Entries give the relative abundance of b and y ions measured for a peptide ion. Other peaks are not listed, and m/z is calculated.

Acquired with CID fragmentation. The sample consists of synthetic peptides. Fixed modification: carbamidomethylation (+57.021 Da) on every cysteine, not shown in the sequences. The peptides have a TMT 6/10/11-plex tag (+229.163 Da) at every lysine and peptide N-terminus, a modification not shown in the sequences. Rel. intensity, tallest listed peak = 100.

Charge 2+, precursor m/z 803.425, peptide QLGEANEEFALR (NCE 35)
"288.20","2" [y_2]
"358.23","75" [b_1]
"359.24","12" [y_3]
"471.31","41" [b_2]
"506.31","69" [y_4]
"528.33","18" [b_3]
"624.81","4" [y_11++]
"635.35","53" [y_5]
"657.38","70" [b_4]
"728.41","33" [b_5]
"764.39","11" [y_6]
"842.46","20" [b_6]
"878.44","21" [y_7]
"949.47","70" [y_8]
"971.50","53" [b_7]
"1078.52","14" [y_9]
"1100.54","80" [b_8]
"1135.54","91" [y_10]
"1247.61","20" [b_9]
"1248.62","100" [y_11]
"1318.65","32" [b_10]
"1431.73","28" [b_11]

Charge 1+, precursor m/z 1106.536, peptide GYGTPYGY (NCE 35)
"450.26","20" [b_2]
"499.22","9" [y_4]
"507.28","23" [b_3]
"600.27","2" [y_5]
"608.32","100" [b_4]
"705.38","1" [b_5]
"820.35","3" [y_7]
"868.44","47" [b_6]
"925.46","40" [b_7]

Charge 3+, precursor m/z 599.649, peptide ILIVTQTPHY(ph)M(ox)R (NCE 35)
"175.12","1" [y_1]
"322.15","2" [y_2]
"343.25","8" [b_1]
"351.63","27" [y_4++]
"400.15","100" [y_5++]
"450.68","15" [y_6++]
"456.34","16" [b_2]
"514.70","4" [y_7++]
"565.18","29" [y_3]
"569.42","59" [b_3]
"614.76","3" [y_9++]
"616.88","10" [b_9++]
"668.49","83" [b_4]
"671.30","2" [y_10++]
"702.24","12" [y_4]
"727.85","6" [y_11++]
"738.40","6" [b_10++]
"769.54","25" [b_5]
"799.30","92" [y_5]
"811.91","13" [b_11++]
"897.60","23" [b_6]
"900.34","16" [y_6]
"998.64","36" [b_7]
"1129.45","3" [y_8]

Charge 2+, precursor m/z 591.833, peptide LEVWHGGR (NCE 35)
"175.12","9" [y_1]
"232.14","7" [y_2]
"289.16","13" [y_3]
"343.25","36" [b_1]
"356.19","2" [y_6++]
"420.71","2" [y_7++]
"426.22","25" [y_4]
"447.76","35" [b_5++]
"472.30","100" [b_2]
"476.27","42" [b_6++]
"504.78","32" [b_7++]
"571.37","62" [b_3]
"612.30","44" [y_5]
"711.37","93" [y_6]
"757.44","70" [b_4]
"840.41","82" [y_7]
"894.50","36" [b_5]
"951.52","13" [b_6]
"1008.55","38" [b_7]

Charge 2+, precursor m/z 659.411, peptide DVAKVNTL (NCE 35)
"345.20","34" [b_1]
"402.26","5" [y_5++]
"436.78","47" [b_4++]
"444.27","15" [b_2]
"486.32","30" [b_5++]
"487.32","11" [y_7++]
"515.30","11" [b_3]
"543.34","100" [b_6++]
"593.86","76" [b_7++]
"803.52","14" [y_5]
"872.56","5" [b_4]
"874.56","23" [y_6]
"971.63","5" [b_5]
"973.62","25" [y_7]
"1085.67","1" [b_6]

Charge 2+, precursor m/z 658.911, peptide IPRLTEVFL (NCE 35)
"279.17","13" [y_2]
"343.25","29" [b_1]
"405.77","5" [b_5++]
"470.29","64" [b_6++]
"519.83","46" [b_7++]
"593.36","97" [b_8++]
"596.41","3" [b_3]
"709.49","1" [b_4]
"810.54","3" [b_5]
"877.51","1" [y_7]
"939.58","18" [b_6]
"974.57","100" [y_8]
"1038.65","30" [b_7]
"1185.72","5" [b_8]

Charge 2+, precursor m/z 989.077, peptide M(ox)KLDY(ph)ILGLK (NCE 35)
"376.28","84" [y_1]
"377.21","13" [b_1]
"489.36","26" [y_2]
"546.38","56" [y_3]
"659.47","24" [y_4]
"659.85","7" [b_6++]
"716.39","25" [b_7++]
"734.46","11" [b_2]
"744.90","1" [b_8++]
"772.55","15" [y_5]
"800.98","31" [y_9++]
"847.55","25" [b_3]
"962.57","98" [b_4]
"1015.58","100" [y_6]
"1130.61","27" [y_7]
"1205.60","4" [b_5]
"1243.69","27" [y_8]
"1318.69","8" [b_6]
"1431.77","32" [b_7]
"1488.79","13" [b_8]
"1600.95","19" [y_9]
"1601.88","46" [b_9]